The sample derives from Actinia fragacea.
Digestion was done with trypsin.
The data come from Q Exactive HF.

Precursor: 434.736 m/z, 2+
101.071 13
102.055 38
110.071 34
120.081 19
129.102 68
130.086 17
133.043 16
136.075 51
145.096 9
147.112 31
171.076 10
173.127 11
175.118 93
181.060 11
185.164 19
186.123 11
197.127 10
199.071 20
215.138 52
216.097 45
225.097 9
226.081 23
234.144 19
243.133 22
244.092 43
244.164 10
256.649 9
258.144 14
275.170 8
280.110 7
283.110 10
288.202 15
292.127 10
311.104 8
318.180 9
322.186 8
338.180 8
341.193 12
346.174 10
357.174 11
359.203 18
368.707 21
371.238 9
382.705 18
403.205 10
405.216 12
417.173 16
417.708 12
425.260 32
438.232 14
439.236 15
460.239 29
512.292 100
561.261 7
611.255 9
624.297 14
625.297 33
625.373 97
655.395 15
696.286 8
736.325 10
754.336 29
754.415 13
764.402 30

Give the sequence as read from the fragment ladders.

Given a precursor m/z of 434.736 and a charge of 2+, the neutral mass equals 867.457 Da.

y series, read from the C-terminus, starting from water plus a proton (19.018):
y1 175.118: +156.100 = R
y2 288.202: +113.084 = L/I
y3 425.260: +137.058 = H
y4 512.292: +87.032 = S
y5 625.373: +113.081 = L/I
y6 754.415: +129.042 = E
Intact peptide (MH+) less the final y ion: 114.05 = N

b series, read from the N-terminus, beginning at a proton (1.007):
b2 244.092: +243.085 = a gap (could be D + Q, or E + N, or G + W, in either order)
b3 357.174: +113.082 = L/I

The peptide that matches is NELSHLR, with a calculated mass of 867.456 Da. Note that the steps do not separate L from I.

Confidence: high
Fragment assignments: {"102.055": "imm E", "110.071": "imm H", "175.118": "y1", "216.097": "a2", "226.081": "b2-H2O", "244.092": "b2", "256.649": "y4 2+", "288.202": "y2", "338.180": "int LSH", "357.174": "b3", "368.707": "y6-H2O 2+", "425.260": "y3", "512.292": "y4", "625.373": "y5", "754.415": "y6"}